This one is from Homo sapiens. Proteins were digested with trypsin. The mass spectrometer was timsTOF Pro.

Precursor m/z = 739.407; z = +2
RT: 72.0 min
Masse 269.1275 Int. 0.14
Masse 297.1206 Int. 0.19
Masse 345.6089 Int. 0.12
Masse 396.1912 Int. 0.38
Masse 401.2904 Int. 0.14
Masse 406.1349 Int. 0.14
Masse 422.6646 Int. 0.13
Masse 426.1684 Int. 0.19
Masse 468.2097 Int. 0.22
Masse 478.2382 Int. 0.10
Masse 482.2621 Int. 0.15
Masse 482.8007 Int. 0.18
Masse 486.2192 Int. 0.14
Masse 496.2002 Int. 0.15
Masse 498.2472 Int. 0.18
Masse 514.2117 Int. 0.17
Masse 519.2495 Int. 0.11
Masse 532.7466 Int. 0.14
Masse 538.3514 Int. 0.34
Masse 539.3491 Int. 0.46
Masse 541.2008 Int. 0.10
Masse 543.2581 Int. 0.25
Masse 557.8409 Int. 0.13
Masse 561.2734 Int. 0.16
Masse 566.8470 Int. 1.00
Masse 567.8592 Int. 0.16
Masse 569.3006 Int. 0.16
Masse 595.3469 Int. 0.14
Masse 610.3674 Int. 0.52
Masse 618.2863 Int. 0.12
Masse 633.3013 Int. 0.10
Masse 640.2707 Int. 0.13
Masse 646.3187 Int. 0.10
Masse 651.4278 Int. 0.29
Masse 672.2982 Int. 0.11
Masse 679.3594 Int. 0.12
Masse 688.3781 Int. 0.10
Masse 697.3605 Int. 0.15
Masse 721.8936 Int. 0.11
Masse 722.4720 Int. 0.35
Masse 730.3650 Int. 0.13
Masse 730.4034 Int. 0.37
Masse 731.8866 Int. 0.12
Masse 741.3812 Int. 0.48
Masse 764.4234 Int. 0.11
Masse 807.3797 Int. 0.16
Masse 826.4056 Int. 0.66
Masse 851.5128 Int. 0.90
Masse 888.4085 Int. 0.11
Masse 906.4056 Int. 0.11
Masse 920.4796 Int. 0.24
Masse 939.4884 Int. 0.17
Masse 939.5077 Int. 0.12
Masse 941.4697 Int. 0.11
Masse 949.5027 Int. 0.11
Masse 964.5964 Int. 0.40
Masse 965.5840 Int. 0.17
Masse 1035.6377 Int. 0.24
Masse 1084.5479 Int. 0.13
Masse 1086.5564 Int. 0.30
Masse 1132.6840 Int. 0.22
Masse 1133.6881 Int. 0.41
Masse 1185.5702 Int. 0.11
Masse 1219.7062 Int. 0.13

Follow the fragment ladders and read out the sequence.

At charge 2+, a precursor m/z of 739.407 gives a neutral mass of 1476.799 Da.

y ladder as read from the C-terminus, with water plus a proton (19.018) as the base:
y(n) 401.2904: +382.2726 = residues not identified by this step
y(n) 538.3514: +137.0610 = H
y(n) 651.4278: +113.0764 = L/I
y(n) 722.4720: +71.0442 = A
y(n) 851.5128: +129.0408 = E
y(n) 964.5964: +113.0836 = L/I
y(n) 1035.6377: +71.0413 = A
y(n) 1132.6840: +97.0463 = P
y(n) 1219.7062: +87.0222 = S
Going from the last y ion to the whole peptide (MH+): 258.10 = tentatively E + E

That gives [258.10 Da]SPALEALH[382.2726 Da]; these steps do not settle the rest. Any L could be I.

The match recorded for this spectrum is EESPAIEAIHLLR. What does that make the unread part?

258.10 Da is EE, whose residues add up to 258.085.
382.2726 Da is LLR, whose residues add up to 382.269.
Calculated mass 1476.794 Da; observed 1476.799 Da.

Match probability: 99%
Assignments:
y3	401.29
int. PAIEA	482.26
y8++	482.80
a5	486.22
b5-H2O	496.20
b5	514.21
y4	538.35
y10-H2O++	557.84
y10++	566.85
int. PAIEAI	595.35
y11++	610.37
y5	651.43
y6	722.47
prec-H2O++	730.40
y7	851.51
y8	964.60
y9	1035.64
y10	1132.68
y11	1219.71